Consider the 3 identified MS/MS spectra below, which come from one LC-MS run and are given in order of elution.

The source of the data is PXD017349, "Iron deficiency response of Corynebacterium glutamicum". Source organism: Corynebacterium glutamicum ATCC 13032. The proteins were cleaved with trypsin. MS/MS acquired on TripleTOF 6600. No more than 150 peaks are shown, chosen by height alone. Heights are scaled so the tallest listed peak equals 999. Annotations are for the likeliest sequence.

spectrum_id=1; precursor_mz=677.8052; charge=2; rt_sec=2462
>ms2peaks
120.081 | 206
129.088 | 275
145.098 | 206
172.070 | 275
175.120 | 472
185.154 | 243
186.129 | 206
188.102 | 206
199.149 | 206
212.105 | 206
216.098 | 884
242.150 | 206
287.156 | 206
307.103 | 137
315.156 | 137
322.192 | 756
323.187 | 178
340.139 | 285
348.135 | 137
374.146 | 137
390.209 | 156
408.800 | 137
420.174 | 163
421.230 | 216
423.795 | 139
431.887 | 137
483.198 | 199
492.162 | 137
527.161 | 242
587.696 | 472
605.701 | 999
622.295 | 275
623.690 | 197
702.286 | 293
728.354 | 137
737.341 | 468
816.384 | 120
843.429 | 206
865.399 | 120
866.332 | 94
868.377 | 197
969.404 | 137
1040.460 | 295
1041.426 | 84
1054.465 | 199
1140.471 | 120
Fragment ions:
mz,ion
120.081,Imm-F
175.120,y1
188.102,a2
216.098,b2
322.192,y2
622.295,y5
868.377,y7
969.404,y8
1040.460,y9
Possible sequences:
#1 TNVATMDANDFR	0.99
Elemental formula: C55H87N17O21S; Explained intensity: 30%; From protein: Isocitrate dehydrogenase [NADP] (icd, P50216); Protein positions: 169-180; Order not fixed by the main ion series: T1-N2, M6-D7, A8-D10

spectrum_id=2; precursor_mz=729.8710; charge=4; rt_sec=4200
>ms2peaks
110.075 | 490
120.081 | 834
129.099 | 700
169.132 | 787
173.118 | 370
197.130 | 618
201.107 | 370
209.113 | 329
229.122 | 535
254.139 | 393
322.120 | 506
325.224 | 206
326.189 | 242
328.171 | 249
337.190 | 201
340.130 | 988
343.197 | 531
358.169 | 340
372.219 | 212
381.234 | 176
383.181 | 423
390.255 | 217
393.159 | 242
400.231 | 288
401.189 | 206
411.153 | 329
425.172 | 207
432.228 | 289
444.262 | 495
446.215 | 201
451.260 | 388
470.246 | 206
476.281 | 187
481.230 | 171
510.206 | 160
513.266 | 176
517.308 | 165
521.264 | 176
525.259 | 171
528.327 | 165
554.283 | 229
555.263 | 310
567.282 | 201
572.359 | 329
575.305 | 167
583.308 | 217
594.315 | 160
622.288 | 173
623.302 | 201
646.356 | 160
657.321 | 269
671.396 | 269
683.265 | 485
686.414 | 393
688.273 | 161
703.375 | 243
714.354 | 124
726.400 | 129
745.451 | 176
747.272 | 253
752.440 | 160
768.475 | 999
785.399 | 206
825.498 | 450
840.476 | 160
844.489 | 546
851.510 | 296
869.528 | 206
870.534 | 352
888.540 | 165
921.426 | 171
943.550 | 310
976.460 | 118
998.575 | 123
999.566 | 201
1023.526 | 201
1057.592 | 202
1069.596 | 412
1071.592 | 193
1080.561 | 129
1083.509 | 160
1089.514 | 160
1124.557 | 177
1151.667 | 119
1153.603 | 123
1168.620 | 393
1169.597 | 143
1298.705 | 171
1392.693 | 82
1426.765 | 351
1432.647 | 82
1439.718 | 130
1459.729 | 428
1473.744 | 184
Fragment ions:
mz,ion
110.075,Imm-H
120.081,Imm-F
322.120,b3-H2O
325.224,PVK internal
326.189,y3-NH3
340.130,b3
393.159,b4-H2O
444.262,y4
554.283,PVVEE internal
567.282,PKPED internal
572.359,y5
714.354,PKPEDF internal
768.475,y7
851.510,y8-H2O
869.528,y8
998.575,y9
1069.596,y10
1151.667,y11-NH3
1426.765,y13
Possible sequences:
#1 SDHAPKPEDFAPVVEEVAETPVKTPAR	0.90
Elemental formula: C129H202N34O43; Explained intensity: 27%; From protein: Ribonuclease E (Cgl2364, Q8NN49); Protein positions: 613-639; Order not fixed by the main ion series: S1-H3, A4-V14, E15-V17, P21-V22, T24-R27

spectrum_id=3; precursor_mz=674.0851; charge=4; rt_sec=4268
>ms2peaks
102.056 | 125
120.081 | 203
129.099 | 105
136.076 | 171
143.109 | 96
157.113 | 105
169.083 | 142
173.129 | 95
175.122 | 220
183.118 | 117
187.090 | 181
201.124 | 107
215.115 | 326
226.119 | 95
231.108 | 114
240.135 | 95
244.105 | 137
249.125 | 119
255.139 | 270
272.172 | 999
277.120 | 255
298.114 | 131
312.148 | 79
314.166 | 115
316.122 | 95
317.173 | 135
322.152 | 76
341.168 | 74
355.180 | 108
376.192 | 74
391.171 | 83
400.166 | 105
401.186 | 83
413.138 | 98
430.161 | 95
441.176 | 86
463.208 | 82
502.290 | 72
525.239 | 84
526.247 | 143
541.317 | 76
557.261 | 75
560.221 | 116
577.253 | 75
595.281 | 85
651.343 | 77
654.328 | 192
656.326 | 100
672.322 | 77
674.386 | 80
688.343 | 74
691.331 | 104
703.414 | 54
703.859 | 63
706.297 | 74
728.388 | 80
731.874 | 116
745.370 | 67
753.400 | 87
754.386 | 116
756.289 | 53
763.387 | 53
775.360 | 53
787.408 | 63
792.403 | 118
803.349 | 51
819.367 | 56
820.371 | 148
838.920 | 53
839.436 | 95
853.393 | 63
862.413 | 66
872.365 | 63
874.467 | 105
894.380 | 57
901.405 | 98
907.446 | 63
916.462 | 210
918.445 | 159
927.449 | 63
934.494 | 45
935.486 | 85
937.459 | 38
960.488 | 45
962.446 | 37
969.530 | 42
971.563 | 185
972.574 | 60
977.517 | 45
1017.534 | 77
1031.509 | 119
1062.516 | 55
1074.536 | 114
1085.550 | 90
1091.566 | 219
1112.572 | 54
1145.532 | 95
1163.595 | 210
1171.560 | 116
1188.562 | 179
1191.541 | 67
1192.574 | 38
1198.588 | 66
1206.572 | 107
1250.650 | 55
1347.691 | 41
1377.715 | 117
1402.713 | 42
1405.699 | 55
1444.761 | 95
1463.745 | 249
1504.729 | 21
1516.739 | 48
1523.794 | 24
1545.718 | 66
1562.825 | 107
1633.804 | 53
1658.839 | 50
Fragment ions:
mz,ion
102.056,Imm-E
120.081,Imm-F
136.076,Imm-Y
175.122,y1
272.172,y2
430.161,NEGE internal
525.239,b5-H2O
651.343,y11-NH3 2+
654.328,y5-NH3
731.874,y13 2+
753.400,y6-NH3
819.367,b7
838.920,y15 2+
901.405,b8-NH3
916.462,y7-NH3
1017.534,y8-NH3
1074.536,y9-NH3
1091.566,y9
1188.562,y10-NH3
1405.699,y12
1444.761,y13-H2O
1658.839,y15-H2O
Possible sequences:
#1 INEGEFEVVDVGSLNGTYVNREPR	0.90
Elemental formula: C116H181N33O41; Explained intensity: 28%; From protein: Oxoglutarate dehydrogenase inhibitor (odhI, Q8NQJ3); Protein positions: 94-117; Order not fixed by the main ion series: I1-E7, D10-V11, S13-N15, G16-E22